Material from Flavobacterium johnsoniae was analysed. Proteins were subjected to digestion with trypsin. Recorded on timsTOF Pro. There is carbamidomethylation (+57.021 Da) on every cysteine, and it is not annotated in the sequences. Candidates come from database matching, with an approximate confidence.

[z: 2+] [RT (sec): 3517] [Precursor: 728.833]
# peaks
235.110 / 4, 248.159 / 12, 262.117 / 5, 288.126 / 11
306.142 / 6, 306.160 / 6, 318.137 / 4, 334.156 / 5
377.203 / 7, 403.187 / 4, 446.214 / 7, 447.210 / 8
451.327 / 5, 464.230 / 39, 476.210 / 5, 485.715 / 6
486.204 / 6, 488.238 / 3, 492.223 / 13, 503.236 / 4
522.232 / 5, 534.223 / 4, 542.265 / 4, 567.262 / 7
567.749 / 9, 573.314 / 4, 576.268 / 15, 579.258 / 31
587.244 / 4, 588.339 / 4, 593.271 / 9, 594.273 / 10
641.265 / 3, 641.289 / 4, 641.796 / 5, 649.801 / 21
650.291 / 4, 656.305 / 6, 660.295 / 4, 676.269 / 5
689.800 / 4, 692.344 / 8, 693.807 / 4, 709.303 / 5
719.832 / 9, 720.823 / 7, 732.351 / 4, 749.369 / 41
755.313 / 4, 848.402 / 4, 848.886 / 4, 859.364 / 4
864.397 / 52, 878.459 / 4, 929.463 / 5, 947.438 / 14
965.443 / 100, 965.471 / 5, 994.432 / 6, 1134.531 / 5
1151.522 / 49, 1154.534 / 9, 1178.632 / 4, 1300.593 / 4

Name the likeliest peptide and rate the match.
ASFWTN[Deamidated]GIDSETK
Chance of being right: 99%
Alternative assignments: none

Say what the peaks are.
- y2, 248.159
- y3, 377.203
- y4, 464.230
- y5, 579.258
- y6, 692.344
- y7, 749.369
- y8, 864.397
- y9, 965.443
- y10, 1151.522
- y10++, 576.268
- y11++, 649.801
- b3, 306.142
- b4, 492.223
- b5, 593.271
- y4-NH3, 447.210
- y7-NH3, 732.351
- y9-H2O, 947.438
- y10-H2O++, 567.262
- y10-NH3++, 567.749
- y11-NH3++, 641.289
- precursor-H2O++, 719.832
- int SF, 235.110
- int FW-CO, 306.160
- int FW, 334.156
- int SFWT, 522.232
- y11-NH3++ M+1, 641.796

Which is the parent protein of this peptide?
Iron complex outermembrane recepter protein (SAMN05444388_101451, A0A1M5GK54), residues 733 to 745 (other genes whose proteins hold it: 1).

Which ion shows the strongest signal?
Peak m/z 965.443 -> y9: the last 9 residues (TNGIDSETK), charge 1+.

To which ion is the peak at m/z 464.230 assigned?
m/z 464.230 corresponds to y4, i.e. the last 4 residues (SETK), charge 1+.